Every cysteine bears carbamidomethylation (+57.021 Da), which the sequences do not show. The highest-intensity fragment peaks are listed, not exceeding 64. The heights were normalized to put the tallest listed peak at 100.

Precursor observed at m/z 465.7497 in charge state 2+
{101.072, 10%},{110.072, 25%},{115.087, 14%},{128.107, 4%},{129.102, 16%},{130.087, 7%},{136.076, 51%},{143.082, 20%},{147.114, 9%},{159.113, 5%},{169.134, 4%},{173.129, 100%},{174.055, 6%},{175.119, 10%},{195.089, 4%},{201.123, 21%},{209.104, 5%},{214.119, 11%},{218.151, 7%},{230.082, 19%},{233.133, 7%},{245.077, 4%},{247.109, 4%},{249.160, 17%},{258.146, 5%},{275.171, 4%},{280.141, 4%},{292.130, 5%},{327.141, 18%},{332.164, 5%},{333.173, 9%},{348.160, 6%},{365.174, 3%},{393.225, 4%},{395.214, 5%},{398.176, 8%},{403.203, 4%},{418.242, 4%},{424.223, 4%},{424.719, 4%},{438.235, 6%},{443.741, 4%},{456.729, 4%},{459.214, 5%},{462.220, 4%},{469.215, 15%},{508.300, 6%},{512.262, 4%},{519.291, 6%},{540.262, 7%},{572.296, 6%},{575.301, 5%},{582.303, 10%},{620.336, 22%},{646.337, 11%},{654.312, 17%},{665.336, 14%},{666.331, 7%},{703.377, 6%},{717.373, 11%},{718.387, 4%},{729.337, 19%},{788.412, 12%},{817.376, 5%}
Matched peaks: y1 +K at 147.11; y2 +A at 218.15; y3 +D at 333.17; y4 +E at 462.22; y5 +L at 575.30; y6 +A at 646.34; y7 +A at 717.37; y8 +A at 788.41; b2 +AA at 143.08; b3 +A at 214.12; y1-H2O at 129.10; y1-NH3 at 130.09; y2-NH3 at 201.12; a2 at 115.09
Sequence: AAAAALEDAK (0.99)
Modified residues: none
Molecular formula: C39H67N11O15
Monoisotopic mass: 929.4818 Da
Precursor mass error: +3.3 ppm
Backbone bonds with an ion: 8 of 9
Peptide ends: one end was not made by the enzyme
Order not shown by the fragments: none

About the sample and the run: Enzyme: trypsin. The spectra were recorded with HCD fragmentation.